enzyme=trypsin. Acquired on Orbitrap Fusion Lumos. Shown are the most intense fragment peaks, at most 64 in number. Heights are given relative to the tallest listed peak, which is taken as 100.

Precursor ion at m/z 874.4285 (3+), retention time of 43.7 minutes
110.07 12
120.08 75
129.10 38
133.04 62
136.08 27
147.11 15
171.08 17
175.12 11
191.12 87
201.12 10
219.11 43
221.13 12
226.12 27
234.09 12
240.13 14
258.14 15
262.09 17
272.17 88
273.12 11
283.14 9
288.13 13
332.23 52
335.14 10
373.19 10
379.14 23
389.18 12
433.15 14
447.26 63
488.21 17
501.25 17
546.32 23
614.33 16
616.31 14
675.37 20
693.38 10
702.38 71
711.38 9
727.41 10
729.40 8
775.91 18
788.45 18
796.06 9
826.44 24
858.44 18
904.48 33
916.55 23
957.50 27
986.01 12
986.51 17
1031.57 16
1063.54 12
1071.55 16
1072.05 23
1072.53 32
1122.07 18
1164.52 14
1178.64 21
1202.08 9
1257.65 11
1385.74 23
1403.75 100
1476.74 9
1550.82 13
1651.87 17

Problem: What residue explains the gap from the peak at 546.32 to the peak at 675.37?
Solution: The observed gap, 129.05, agrees with the residue mass of glutamate (E), 129.04.

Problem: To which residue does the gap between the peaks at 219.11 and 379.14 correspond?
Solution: The spacing comes out at 160.03. That corresponds to cysteine (C) with carbamidomethylation, residue mass 160.03.

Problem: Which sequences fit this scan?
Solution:
1. AFC(+57.02)TGNYGVTFPQFDKIEVN(+0.98)GKK [99%]

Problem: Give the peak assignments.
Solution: imm(F) = 120.08; y1-H2O = 129.10; imm(C(cam)) = 133.04; imm(Y) = 136.08; y1 = 147.11; a2 = 191.12; VT internal = 201.12; b2 = 219.11; PQ internal = 226.12; C(+57.02)T-CO internal = 234.09; GVT-H2O internal = 240.13; GVT internal = 258.14; C(+57.02)T internal = 262.09; TGN internal = 273.12; y3 = 332.23; GNY internal = 335.14; FPQ internal = 373.19; b3 = 379.14; C(+57.02)TGN internal = 433.15; y4 = 447.26; PQFD internal = 488.21; y5 = 546.32; PQFDK internal = 616.31; y6 = 675.37; y12-H2O²⁺ = 693.38; y12²⁺ = 702.38; PQFDKI internal = 729.40; y13²⁺ = 775.91; y7 = 788.45; y14²⁺ = 826.44; y16²⁺ = 904.48; y8 = 916.55; y17²⁺ = 986.01; y17²⁺ M+1 = 986.51; y9 = 1031.57; y19²⁺ = 1071.55; y19²⁺ M+1 = 1072.05; y20²⁺ = 1122.07; y10 = 1178.64; y21²⁺ = 1202.08; y12-H2O = 1385.74; y12 = 1403.75; y13 = 1550.82; y14 = 1651.87